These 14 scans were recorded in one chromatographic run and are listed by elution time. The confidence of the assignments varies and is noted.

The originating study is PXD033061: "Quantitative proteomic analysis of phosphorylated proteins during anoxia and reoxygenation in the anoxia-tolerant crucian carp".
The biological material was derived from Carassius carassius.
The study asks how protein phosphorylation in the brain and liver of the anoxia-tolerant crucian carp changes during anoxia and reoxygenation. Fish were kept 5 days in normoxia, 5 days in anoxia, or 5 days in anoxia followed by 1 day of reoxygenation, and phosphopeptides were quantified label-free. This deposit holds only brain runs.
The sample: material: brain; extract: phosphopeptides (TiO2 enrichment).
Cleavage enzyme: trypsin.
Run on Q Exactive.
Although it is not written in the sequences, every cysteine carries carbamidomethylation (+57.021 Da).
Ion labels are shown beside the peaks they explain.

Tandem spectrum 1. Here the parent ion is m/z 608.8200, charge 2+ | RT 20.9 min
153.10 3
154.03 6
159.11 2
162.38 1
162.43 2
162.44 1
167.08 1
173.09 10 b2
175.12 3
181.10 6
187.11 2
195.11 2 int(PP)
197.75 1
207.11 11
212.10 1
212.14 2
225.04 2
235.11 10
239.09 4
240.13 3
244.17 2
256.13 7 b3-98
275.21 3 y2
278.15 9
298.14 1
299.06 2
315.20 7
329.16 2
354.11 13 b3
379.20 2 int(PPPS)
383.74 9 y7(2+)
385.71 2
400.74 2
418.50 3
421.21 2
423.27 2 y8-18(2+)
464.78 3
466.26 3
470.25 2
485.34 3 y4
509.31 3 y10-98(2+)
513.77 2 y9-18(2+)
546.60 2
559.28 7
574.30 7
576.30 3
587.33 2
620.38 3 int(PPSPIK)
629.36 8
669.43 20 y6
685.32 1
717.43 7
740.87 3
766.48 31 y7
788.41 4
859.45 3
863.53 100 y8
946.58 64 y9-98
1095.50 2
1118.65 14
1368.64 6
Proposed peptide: TAT[+79.9663]PPPSPIKK - 99%
Share of listed intensity explained: 62%; Backbone bonds with an ion: 6 of 10

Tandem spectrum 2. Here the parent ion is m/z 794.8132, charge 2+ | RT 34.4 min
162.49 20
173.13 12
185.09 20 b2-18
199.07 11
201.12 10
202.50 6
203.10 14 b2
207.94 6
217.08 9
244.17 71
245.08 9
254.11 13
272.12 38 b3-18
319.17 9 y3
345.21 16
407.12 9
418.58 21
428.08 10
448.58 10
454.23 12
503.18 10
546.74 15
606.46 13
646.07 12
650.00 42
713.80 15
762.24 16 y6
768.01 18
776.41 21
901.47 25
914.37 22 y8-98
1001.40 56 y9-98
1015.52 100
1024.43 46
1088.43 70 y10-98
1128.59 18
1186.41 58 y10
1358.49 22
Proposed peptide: TTSLSSSYS[+79.9663]M[+15.9949]EGSR - 50%; or TTSLSSS[+79.9663]YSM[+15.9949]EGSR - 20%; or TTSLSSSYSM[+15.9949]EGS[+79.9663]R - 15%

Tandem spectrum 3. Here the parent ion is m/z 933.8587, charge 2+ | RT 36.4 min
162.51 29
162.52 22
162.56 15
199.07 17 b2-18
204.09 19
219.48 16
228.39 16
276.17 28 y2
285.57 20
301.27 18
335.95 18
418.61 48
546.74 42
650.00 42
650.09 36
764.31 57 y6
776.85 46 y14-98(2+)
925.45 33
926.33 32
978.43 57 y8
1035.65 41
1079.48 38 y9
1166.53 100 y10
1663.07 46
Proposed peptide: ESSES[+79.9663]TSTTIEDEDTR - 65%; or ESS[+79.9663]ESTSTTIEDEDTR - 15%; or ES[+79.9663]SESTSTTIEDEDTR - 5%

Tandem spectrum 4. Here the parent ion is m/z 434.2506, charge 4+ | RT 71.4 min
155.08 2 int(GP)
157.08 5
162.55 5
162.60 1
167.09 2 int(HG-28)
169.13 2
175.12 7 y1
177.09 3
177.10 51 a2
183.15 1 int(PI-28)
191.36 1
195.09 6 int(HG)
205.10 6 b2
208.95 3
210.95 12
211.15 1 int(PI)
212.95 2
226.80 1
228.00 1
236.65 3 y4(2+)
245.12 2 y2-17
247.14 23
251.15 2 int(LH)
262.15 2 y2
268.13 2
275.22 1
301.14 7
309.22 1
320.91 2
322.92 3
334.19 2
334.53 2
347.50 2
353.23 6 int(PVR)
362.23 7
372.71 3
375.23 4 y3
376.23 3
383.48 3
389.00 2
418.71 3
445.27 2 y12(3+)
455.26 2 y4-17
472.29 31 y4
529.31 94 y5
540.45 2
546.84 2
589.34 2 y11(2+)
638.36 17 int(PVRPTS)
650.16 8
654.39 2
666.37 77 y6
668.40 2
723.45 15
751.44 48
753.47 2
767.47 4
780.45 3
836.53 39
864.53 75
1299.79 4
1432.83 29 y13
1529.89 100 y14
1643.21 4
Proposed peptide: GFPVRPTSLLHGPISR - 99%
Share of listed intensity explained: 59%; Backbone bonds with an ion: 10 of 15

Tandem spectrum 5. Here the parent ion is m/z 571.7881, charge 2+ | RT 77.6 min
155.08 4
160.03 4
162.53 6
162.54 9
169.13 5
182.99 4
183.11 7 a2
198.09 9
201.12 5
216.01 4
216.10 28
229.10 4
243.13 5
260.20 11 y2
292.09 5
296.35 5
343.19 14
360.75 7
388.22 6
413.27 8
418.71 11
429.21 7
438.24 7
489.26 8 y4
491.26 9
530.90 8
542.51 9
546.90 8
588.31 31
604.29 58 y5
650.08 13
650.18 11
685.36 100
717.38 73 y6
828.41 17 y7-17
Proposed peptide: [-17.0265]-QVSQIDNDLK - 90%
Share of listed intensity explained: 34%; Backbone bonds with an ion: 4 of 9

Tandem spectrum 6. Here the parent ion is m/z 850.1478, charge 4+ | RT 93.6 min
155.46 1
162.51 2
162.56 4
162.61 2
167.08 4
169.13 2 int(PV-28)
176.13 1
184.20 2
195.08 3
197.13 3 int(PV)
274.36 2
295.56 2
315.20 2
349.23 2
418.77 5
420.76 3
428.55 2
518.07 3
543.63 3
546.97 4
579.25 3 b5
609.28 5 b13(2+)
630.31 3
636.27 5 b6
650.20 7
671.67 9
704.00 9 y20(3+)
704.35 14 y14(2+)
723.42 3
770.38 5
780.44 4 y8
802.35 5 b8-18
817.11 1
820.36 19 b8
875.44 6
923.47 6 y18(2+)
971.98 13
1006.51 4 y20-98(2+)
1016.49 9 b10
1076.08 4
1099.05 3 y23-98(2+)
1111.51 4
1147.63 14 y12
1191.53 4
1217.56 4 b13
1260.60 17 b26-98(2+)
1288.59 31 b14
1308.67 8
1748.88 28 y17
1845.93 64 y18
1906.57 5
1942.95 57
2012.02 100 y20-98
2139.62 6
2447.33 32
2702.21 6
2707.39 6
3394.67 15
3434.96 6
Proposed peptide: RGDSYGPSPVSGGAPS[+79.9663]PPLMMEGPGRPPSAPVGR - 90%
Share of listed intensity explained: 58%; Backbone bonds with an ion: 11 of 33

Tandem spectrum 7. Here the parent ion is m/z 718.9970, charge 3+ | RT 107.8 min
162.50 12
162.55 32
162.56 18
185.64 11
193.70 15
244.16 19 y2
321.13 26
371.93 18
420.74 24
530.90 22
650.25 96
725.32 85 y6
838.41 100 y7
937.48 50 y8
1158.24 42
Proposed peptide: T[+79.9663]PPQTGSPSSPTVLSCFSPK - 20%; or TPPQTGSPSS[+79.9663]PTVLSCFSPK - 15%; or TPPQTGS[+79.9663]PSSPTVLSCFSPK - 15%

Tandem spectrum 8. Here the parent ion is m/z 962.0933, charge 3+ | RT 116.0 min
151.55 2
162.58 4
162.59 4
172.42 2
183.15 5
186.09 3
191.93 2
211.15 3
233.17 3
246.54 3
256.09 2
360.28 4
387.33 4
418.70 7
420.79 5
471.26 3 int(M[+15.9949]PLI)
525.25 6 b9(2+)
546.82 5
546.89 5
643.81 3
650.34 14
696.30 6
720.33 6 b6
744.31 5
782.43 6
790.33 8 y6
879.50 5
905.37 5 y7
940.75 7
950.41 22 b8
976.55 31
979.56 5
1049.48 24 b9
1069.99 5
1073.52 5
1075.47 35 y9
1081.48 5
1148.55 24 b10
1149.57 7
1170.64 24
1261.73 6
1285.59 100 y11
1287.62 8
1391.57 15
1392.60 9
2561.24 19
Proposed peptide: DGRDYITEVVGCSM[+15.9949]PLIGDQQDEDR - 90%
Share of listed intensity explained: 49%; Backbone bonds with an ion: 8 of 24

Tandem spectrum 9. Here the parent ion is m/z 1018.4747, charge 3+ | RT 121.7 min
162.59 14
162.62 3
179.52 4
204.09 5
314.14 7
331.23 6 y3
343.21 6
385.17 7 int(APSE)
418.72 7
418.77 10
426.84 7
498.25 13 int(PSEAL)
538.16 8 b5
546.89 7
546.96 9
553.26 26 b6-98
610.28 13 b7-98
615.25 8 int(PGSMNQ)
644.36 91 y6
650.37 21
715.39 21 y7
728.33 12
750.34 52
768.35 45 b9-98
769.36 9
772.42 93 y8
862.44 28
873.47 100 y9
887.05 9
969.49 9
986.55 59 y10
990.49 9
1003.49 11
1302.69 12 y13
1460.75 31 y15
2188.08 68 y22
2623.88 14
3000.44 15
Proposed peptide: SAS[+79.9663]PDLGSAPGSMNQISASTQLTGAPSEALK - 60%; or S[+79.9663]ASPDLGSAPGSMNQISASTQLTGAPSEALK - 30%

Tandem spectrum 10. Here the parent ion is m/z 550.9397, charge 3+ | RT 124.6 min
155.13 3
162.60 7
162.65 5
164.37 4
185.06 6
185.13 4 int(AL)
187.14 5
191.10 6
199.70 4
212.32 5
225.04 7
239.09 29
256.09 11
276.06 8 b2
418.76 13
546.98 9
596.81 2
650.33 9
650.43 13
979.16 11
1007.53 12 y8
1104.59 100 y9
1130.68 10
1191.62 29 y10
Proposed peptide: DCALSPDELKDLFK - 90%
Share of listed intensity explained: 49%; Backbone bonds with an ion: 4 of 13

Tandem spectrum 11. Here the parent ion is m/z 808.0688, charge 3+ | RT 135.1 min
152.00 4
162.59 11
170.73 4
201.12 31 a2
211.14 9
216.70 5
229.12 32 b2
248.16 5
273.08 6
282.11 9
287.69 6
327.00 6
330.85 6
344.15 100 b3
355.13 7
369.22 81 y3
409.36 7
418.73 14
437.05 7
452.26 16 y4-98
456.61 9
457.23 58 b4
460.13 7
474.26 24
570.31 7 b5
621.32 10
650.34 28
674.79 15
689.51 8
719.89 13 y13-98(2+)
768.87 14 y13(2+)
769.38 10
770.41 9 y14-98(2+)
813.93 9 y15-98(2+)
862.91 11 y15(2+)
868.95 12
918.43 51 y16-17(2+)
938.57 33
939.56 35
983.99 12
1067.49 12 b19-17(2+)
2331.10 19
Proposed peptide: DLDLIQSTPMESTLSLKT[+79.9663]PPR - 80%

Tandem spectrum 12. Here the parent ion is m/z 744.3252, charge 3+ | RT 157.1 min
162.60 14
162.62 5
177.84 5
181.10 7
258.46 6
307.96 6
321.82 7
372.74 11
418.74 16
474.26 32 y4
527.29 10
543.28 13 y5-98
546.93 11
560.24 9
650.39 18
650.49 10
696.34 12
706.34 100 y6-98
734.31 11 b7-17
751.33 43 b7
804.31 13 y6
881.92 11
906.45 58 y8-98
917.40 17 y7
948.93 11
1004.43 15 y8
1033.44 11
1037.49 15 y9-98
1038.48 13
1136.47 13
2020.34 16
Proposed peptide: SGSEYNLPTFMSLYS[+79.9663]PTEK - 90%
Share of listed intensity explained: 59%; Backbone bonds with an ion: 5 of 18

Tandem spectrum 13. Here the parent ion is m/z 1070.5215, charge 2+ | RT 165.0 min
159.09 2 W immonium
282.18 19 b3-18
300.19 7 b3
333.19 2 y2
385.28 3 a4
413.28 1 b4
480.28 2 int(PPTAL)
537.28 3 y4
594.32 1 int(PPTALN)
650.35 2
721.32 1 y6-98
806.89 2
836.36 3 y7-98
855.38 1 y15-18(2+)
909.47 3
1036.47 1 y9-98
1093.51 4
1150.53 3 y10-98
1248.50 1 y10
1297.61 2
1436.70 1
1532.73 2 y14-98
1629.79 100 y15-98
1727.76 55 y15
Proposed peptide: VSIIPPTALNSIDS[+79.9663]DGFWK - 90%; or VSIIPPTALNS[+79.9663]IDSDGFWK - 10%
Share of listed intensity explained: 94%; Backbone bonds with an ion: 5 of 18

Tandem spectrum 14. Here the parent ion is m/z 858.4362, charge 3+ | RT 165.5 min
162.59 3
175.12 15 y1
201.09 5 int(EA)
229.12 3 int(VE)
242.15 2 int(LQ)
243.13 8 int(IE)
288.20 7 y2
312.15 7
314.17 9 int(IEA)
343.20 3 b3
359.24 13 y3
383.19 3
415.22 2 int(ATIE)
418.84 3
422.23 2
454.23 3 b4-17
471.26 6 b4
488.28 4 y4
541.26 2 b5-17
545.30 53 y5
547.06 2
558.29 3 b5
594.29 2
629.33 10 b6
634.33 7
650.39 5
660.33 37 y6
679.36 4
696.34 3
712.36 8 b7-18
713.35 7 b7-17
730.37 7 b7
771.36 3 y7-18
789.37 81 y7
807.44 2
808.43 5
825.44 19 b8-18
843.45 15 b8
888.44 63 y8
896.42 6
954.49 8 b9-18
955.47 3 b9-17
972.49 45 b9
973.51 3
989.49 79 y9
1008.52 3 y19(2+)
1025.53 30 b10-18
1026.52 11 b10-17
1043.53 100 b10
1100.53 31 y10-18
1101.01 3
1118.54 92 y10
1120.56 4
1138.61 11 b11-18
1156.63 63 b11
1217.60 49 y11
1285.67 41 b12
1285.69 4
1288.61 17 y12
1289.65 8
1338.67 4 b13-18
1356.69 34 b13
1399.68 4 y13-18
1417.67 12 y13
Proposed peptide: QTLQSATIEAIEAVETVEDGEAIR - 99%
Share of listed intensity explained: 93%; Backbone bonds with an ion: 21 of 23